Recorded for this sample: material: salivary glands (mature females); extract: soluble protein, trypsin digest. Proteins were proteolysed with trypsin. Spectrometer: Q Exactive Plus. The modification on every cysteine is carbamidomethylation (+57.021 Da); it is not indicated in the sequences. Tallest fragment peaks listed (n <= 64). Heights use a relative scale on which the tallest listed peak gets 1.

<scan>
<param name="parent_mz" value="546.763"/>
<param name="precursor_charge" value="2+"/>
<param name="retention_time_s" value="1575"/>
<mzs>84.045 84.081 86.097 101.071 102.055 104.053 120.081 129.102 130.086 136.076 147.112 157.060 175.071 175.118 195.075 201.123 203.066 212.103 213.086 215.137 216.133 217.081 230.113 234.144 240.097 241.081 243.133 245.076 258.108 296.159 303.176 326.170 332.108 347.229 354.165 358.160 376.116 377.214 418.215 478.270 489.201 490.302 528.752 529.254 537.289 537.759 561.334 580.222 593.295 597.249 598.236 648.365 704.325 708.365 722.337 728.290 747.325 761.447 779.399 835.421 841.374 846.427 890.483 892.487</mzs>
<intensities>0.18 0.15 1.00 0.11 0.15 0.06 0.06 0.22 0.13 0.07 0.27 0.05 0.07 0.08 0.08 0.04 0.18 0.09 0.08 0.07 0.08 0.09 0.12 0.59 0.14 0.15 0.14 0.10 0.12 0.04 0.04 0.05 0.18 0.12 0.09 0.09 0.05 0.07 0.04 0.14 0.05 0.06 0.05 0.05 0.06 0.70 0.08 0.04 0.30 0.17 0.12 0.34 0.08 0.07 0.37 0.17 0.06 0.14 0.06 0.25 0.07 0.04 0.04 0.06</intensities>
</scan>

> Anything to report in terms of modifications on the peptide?
None to report.

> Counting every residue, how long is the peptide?
Residues: 9.

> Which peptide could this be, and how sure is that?
  QELEDMISK (90%)

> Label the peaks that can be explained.
86.097 imm(L/I), 537.759 parent-H2O 2+, 234.144 y2, 722.337 y6, 593.295 y5, 147.112 y1, 835.421 y7, 129.102 y1-H2O, 84.045 imm(E-H2O), 728.290 b6-H2O, 597.249 b5-H2O, 84.081 imm(K-NH3), 241.081 b2-NH3, 102.055 imm(E), 243.133 int(EL), 240.097 b2-H2O, 478.270 y4, 130.086 y1-NH3, 230.113 a2, 598.236 b5-NH3, 258.108 b2, 347.229 y3, 101.071 a1, 245.076 int(ED), 358.160 int(LED), 354.165 b3-NH3, 217.081 int(ED-CO), 704.325 y6-H2O, 216.133 y2-H2O, 215.137 int(EL-CO), 841.374 b7-H2O, 104.053 imm(M), 489.201 int(LEDM), 376.116 int(EDM), 418.215 y7 2+, 201.123 int(IS)
Probable co-eluting peptide: SDELSALTTR [z=2] - 175.118 y1, 203.066 b2, 332.108 b3, 377.214 y3, 561.334 y5, 648.365 y6, 761.447 y7